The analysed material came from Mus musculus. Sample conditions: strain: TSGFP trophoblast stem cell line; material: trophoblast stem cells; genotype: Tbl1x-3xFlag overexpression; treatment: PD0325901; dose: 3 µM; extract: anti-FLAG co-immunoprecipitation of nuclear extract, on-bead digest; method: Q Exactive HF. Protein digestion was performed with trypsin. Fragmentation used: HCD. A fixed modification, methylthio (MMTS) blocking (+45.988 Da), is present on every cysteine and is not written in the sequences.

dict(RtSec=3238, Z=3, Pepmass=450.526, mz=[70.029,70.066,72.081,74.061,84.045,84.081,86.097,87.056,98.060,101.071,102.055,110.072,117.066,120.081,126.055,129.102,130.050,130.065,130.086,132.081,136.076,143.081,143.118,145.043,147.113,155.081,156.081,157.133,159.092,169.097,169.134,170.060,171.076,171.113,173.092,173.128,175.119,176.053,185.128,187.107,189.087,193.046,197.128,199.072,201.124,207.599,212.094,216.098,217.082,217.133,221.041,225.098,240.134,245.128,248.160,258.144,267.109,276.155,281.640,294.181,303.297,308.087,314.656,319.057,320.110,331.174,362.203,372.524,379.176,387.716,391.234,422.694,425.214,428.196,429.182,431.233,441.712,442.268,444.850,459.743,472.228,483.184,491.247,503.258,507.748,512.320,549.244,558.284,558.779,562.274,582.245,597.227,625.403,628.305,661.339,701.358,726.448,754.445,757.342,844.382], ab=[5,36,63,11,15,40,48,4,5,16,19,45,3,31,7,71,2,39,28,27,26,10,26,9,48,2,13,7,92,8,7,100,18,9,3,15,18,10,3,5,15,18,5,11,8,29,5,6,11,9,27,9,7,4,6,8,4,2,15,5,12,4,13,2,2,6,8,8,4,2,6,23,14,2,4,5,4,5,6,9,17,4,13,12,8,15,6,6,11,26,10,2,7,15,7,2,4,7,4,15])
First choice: WCAVSEHENTK (very high)
Formula: C56H84N16O19S2; Monoisotopic mass: 1348.5540 Da; Cleavages seen: 10 of 10; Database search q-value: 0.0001; Residues whose order the peaks leave open: none
Interpreted peaks:
y1 +K 147.113
y1++ 74.061
y2 +T 248.160
y3 +N 362.203
y4 +E 491.247
y5 +H 628.305
y5++ 314.656
y6 +E 757.342
y6++ 379.176
y7 +S 844.382
y7++ 422.694
y8++ +V 472.228
y9++ +A 507.748
y10++ +C 582.245
y1-H2O 129.102
y1-NH3 130.086
y3-NH3++ 173.092
a2 308.087
parent-NH3+++ 444.850
internal-AVS-H2O 240.134
internal-AVS 258.144
internal-CAV 320.110
internal-SEHE 483.184
immonium V 72.081
immonium E-H2O 84.045
immonium K-NH3 84.081
immonium N 87.056
immonium E 102.055
immonium H 110.072
immonium W 159.092